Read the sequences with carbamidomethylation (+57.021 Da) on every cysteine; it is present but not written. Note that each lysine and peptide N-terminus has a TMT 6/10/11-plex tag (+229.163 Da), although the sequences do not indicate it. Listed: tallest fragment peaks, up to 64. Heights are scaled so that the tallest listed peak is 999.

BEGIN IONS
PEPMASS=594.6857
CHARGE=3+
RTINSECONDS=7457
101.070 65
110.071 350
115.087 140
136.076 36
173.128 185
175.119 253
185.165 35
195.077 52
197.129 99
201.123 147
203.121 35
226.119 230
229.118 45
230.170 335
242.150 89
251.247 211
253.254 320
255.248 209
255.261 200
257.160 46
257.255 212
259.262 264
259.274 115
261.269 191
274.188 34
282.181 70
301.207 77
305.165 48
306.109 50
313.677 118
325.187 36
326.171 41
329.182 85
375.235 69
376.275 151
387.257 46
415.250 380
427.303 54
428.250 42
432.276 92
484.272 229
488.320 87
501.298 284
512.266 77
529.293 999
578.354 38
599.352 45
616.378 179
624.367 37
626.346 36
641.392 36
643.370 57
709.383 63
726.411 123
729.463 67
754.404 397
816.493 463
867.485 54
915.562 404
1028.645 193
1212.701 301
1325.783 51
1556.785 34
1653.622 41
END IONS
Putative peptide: ANNPQIVSLQLTVR (secure)
Modified residues: only the fixed ones; Calculated monoisotopic mass: 1781.0362 Da; Share of listed intensity explained: 57%; Protein: Ig-like domain-containing protein (MGAL_10B033035, A0A8B6EE65); Protein positions: 207-220; Measured neutral mass: 1781.035 Da
Identified fragments:
101.070	Q immonium
173.128	internal SL-CO
175.119	y1
201.123	internal SL
226.119	internal PQ
230.170	cleaved tag
242.150	internal QI
257.160	y2-NH3
274.188	y2
301.207	b1
329.182	internal SLQ
375.235	y3
387.257	a2
415.250	b2
428.250	internal QIVS
488.320	y4
501.298	a3
512.266	b3-NH3
529.293	b3
599.352	y5-NH3
616.378	y5
626.346	b4
726.411	a5
729.463	y6
754.404	b5
816.493	y7
867.485	b6
915.562	y8
1028.645	y9

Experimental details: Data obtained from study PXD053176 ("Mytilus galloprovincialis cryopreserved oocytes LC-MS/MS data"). The sample is from Mytilus galloprovincialis. Sample conditions: material: oocytes; multiplexed conditions: seawater control, DMSO 1.5 M, ethylene glycol 1.5 M, each cryoprotectant with flash freezing or monitored slow freezing; fraction: 6. Digestion enzyme: trypsin. Instrument = LTQ Orbitrap Elite.